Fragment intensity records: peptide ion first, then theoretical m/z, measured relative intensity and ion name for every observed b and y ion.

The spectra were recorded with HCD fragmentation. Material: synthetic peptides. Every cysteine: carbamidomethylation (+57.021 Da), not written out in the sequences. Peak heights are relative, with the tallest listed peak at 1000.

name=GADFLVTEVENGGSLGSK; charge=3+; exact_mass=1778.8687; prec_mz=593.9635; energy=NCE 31
129.07 [655] "b2"
147.11 [138] "y1"
202.63 [7] "y4++"
234.14 [174] "y2"
244.09 [663] "b3"
246.14 [39] "y5++"
274.66 [26] "y6++"
291.17 [469] "y3"
360.19 [26] "y8++"
391.16 [206] "b4"
404.25 [191] "y4"
424.71 [5] "y9++"
474.24 [140] "y10++"
491.28 [148] "y5"
504.25 [380] "b5"
538.76 [7] "y11++"
548.30 [284] "y6"
589.29 [62] "y12++"
603.31 [165] "b6"
605.33 [764] "y7"
638.82 [21] "y13++"
695.36 [5] "y14++"
704.36 [74] "b7"
719.37 [1000] "y8"
768.90 [11] "y15++"
826.41 [3] "y16++"
833.40 [124] "b8"
848.41 [860] "y9"
932.47 [40] "b9"
947.48 [454] "y10"
1061.52 [8] "b10"
1076.52 [156] "y11"
1175.56 [4] "b11"
1177.57 [204] "y12"
1232.58 [3] "b12"
1276.64 [49] "y13"
1389.72 [6] "y14"

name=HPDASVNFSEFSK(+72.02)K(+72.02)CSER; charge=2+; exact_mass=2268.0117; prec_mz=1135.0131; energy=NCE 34
175.12 [281] "y1"
235.12 [1000] "b2"
350.15 [99] "b3"
391.19 [54] "y3"
421.18 [71] "b4"
508.22 [45] "b5"
721.33 [55] "b7"

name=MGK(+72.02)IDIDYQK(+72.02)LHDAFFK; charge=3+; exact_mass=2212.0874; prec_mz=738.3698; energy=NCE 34
147.11 [250] "y1"
189.07 [55] "b2"
294.18 [231] "y2"
382.69 [41] "y6++"
389.19 [1000] "b3"
441.25 [68] "y3"
512.29 [150] "y4"
617.30 [99] "b5"
627.31 [170] "y5"
684.85 [95] "y10++"
742.36 [132] "y11++"
764.37 [348] "y6"
798.91 [121] "y12++"
856.42 [149] "y13++"
877.46 [298] "y7"
912.96 [102] "y14++"
1077.57 [248] "y8"
1205.63 [97] "y9"
1368.69 [136] "y10"
1483.72 [169] "y11"
1596.81 [37] "y12"
1711.83 [54] "y13"

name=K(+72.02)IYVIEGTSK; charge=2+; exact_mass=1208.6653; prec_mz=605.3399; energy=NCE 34
147.11 [54] "y1"
234.14 [90] "y2"
314.21 [261] "b2"
335.19 [66] "y3"
392.21 [237] "y4"
477.27 [155] "b3"
521.26 [256] "y5"
576.34 [14] "b4"
634.34 [347] "y6"
733.41 [236] "y7"
896.47 [1000] "y8"
1009.56 [140] "y9"

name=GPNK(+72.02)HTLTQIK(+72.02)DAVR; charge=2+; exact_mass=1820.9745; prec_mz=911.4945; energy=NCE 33
155.08 [83] "b2"
175.12 [427] "y1"
269.12 [129] "b3"
274.19 [29] "y2"
345.22 [444] "y3"
460.25 [189] "y4"
469.24 [276] "b4"
606.30 [332] "b5"
660.37 [204] "y5"
677.38 [100] "y11++"
707.35 [167] "b6"
773.45 [153] "y6"
777.44 [151] "y12++"
820.43 [122] "b7"
882.98 [41] "y14++"
901.51 [198] "y7"
921.48 [34] "b8"
1002.56 [506] "y8"
1049.54 [37] "b9"
1115.64 [466] "y9"
1162.62 [67] "b10"
1216.69 [1000] "y10"
1353.75 [695] "y11"
1477.76 [52] "b12"
1553.86 [64] "y12"
1667.91 [61] "y13"

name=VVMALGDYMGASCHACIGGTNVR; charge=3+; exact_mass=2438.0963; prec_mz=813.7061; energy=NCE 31
175.12 [1000] "y1"
199.14 [690] "b2"
274.19 [30] "y2"
330.18 [623] "b3"
358.71 [54] "y7++"
388.23 [98] "y3"
401.22 [243] "b4"
474.24 [35] "y9++"
542.77 [180] "y10++"
571.33 [25] "b6"
603.32 [467] "y6"
666.30 [156] "y12++"
686.35 [169] "b7"
701.82 [100] "y13++"
716.40 [250] "y7"
730.33 [195] "y14++"
795.85 [466] "y15++"
877.38 [462] "y16++"
934.90 [73] "y17++"
947.47 [232] "y9"
963.41 [388] "y18++"
980.46 [17] "b9"
1019.95 [100] "y19++"
1055.47 [370] "y20++"
1084.53 [53] "y10"
1120.99 [12] "y21++"
1170.52 [32] "y22++"
1244.56 [56] "y11"
1331.59 [67] "y12"
1402.63 [39] "y13"

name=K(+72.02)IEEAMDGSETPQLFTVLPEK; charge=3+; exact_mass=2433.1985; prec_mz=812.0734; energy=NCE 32
147.11 [188] "y1"
187.11 [8] "y3++"
276.16 [48] "y2"
314.21 [167] "b2"
343.71 [26] "y6++"
373.21 [1000] "y3"
443.25 [172] "b3"
445.20 [8] "b7++"
473.78 [14] "y8++"
486.29 [321] "y4"
572.29 [147] "b4"
581.75 [23] "b10++"
585.36 [10] "y5"
586.34 [200] "y10++"
636.86 [75] "y11++"
643.33 [100] "b5"
680.80 [16] "b12++"
686.41 [194] "y6"
744.83 [39] "b13++"
774.37 [107] "b6"
801.37 [30] "b14++"
833.48 [292] "y7"
889.40 [118] "b7"
925.43 [7] "b16++"
946.42 [12] "b8"
946.56 [146] "y8"
1031.51 [6] "b18++"
1033.45 [44] "b9"
1074.62 [63] "y9"
1080.03 [26] "b19++"
1162.49 [13] "b10"
1171.67 [408] "y10"
1263.54 [92] "b11"
1272.72 [64] "y11"
1401.76 [6] "y12"
1660.84 [4] "y15"

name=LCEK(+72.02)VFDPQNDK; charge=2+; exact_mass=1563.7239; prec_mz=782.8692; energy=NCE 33
147.11 [161] "y1"
262.14 [44] "y2"
376.18 [107] "y3"
403.16 [20] "b3"
504.24 [23] "y4"
601.29 [1000] "y5"
716.32 [111] "y6"
863.39 [280] "y7"
962.46 [200] "y8"
964.44 [19] "b7"
1162.57 [83] "y9"
1291.62 [87] "y10"

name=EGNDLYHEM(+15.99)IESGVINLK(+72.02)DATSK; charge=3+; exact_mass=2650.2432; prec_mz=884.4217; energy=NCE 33
147.11 [407] "y1"
187.07 [123] "b2"
234.14 [124] "y2"
335.19 [171] "y3"
406.23 [232] "y4"
521.26 [361] "y5"
721.37 [564] "y6"
834.46 [453] "y7"
948.50 [1000] "y8"
1061.58 [562] "y9"

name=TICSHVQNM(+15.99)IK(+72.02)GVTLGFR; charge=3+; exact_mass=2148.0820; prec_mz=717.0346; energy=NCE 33
175.12 [120] "y1"
215.14 [128] "b2"
322.19 [17] "y2"
379.21 [101] "y3"
462.20 [12] "b4"
475.28 [39] "y8++"
492.29 [83] "y4"
593.34 [298] "y5"
662.36 [15] "y11++"
692.41 [112] "y6"
749.43 [1000] "y7"
844.45 [45] "y14++"
887.97 [14] "y15++"
949.55 [632] "y8"
1062.63 [168] "y9"
1451.77 [22] "y12"

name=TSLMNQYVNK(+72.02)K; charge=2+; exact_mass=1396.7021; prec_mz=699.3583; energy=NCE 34
147.11 [270] "y1"
189.09 [413] "b2"
302.17 [373] "b3"
347.23 [536] "y2"
426.23 [69] "y6++"
433.21 [46] "b4"
461.27 [1000] "y3"
483.26 [32] "y7++"
547.25 [74] "b5"
560.34 [558] "y4"
626.31 [37] "b10++"
675.31 [41] "b6"
723.40 [738] "y5"
838.38 [21] "b7"
851.46 [268] "y6"
965.51 [970] "y7"
1096.55 [718] "y8"
1209.63 [174] "y9"

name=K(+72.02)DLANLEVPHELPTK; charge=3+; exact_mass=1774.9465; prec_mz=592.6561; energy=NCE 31
147.11 [282] "y1"
248.16 [78] "y2"
307.66 [25] "b5++"
316.15 [538] "b2"
345.21 [293] "y3"
362.70 [234] "y6++"
411.23 [672] "y7++"
428.72 [23] "b7++"
429.23 [372] "b3"
458.30 [167] "y4"
460.76 [54] "y8++"
478.26 [106] "b8++"
500.27 [237] "b4"
525.28 [84] "y9++"
581.83 [83] "y10++"
587.34 [157] "y5"
595.31 [10] "b10++"
614.31 [236] "b5"
638.85 [43] "y11++"
659.84 [24] "b11++"
674.37 [153] "y12++"
716.38 [58] "b12++"
724.40 [146] "y6"
727.40 [191] "b6"
730.91 [45] "y13++"
764.90 [9] "b13++"
788.42 [36] "y14++"
821.45 [1000] "y7"
856.44 [86] "b7"
920.52 [187] "y8"
955.51 [29] "b8"
1049.56 [160] "y9"
1052.56 [8] "b9"
1162.65 [44] "y10"
1276.69 [34] "y11"
1318.66 [3] "b11"

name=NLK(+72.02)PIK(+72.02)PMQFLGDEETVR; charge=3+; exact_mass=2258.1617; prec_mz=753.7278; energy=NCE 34
175.12 [140] "y1"
228.13 [69] "b2"
274.19 [33] "y2"
375.24 [84] "y3"
419.76 [97] "b6++"
428.25 [793] "b3"
468.28 [86] "b7++"
504.28 [102] "y4"
525.30 [56] "b4"
533.80 [12] "b8++"
633.32 [277] "y5"
638.39 [104] "b5"
711.34 [50] "y12++"
748.35 [122] "y6"
805.37 [1000] "y7"
811.40 [32] "y13++"
838.50 [238] "b6"
916.47 [26] "y15++"
918.45 [497] "y8"
1065.52 [531] "y9"
1193.58 [221] "y10"
1324.62 [59] "y11"
1341.72 [23] "b10"
1421.67 [343] "y12"